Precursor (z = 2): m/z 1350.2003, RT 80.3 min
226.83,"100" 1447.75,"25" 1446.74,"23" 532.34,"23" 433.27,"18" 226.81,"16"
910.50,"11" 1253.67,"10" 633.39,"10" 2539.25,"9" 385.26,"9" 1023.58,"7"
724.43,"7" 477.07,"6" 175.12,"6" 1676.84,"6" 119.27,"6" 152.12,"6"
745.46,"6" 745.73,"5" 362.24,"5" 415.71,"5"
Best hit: (+304.21)-GAVTYNLTEPGQYGGYPLEPLR
Probability correct: 0.90
Competing matches: -
Modifications: a TMTpro tag on the N-terminus; Formula: C117[13C]7H188N28[15N]2O37; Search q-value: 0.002
Assignments:
ion	m/z
y1	175.12
b1	362.24
y3	385.26
b2	433.27
b3	532.34
b4	633.39
y6	724.43
b6	910.50
b7	1023.58
b9	1253.67
y13	1446.74
y13 iso1	1447.75
y15	1676.84

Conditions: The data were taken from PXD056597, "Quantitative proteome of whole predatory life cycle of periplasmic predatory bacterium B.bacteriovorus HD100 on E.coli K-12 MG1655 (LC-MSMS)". Source species: Bdellovibrio bacteriovorus HD100. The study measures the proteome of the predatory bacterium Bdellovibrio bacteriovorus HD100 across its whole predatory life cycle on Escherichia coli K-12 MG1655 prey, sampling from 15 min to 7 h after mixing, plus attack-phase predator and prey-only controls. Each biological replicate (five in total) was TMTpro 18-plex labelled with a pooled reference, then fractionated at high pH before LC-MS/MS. Enzyme: trypsin. The data come from Orbitrap Fusion Lumos.